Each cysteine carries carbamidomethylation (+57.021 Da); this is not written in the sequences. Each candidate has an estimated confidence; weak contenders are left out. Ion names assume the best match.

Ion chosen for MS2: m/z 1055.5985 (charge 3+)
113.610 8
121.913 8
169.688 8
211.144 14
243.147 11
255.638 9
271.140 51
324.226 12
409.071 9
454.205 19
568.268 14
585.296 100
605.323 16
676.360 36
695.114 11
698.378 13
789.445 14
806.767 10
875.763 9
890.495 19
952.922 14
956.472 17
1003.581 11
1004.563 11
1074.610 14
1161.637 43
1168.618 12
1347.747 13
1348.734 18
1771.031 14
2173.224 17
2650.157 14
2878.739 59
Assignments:
- 605.323: y5
- 676.360: y6 +A
- 789.445: y7 +L
- 890.495: y8 +T
- 1003.581: y9 +L
- 1074.610: y10 +A
- 1161.637: y11 +S
- 1347.747: y13 +SV
- 271.140: b3 +(+43.01)-GGI
- 585.296: b6 +SNI
- 698.378: b7 +L
- 956.472: b9 +EE
- 1168.618: b11 +LV
- 454.205: b5-H2O
- 568.268: b6-NH3
- 243.147: a3
- 211.144: internal PL
- 324.226: internal PLL
Call: (+43.01)-GGISNILEELVVQPLLVSVSALTLATETVR
Reliability: probable, 90%
Mods: carbamylation on the N-terminus; Chemical formula: C140H242N36O46; Precursor error: +1.0 ppm; Bonds covered: 13 of 29; From protein: T-complex protein 1 subunit delta (CCT4, P50991)

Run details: Biological source: Homo sapiens. Conditions of this sample: material: cell line; strain: TOV112DR. Protease: trypsin. Which fragmentation method? HCD.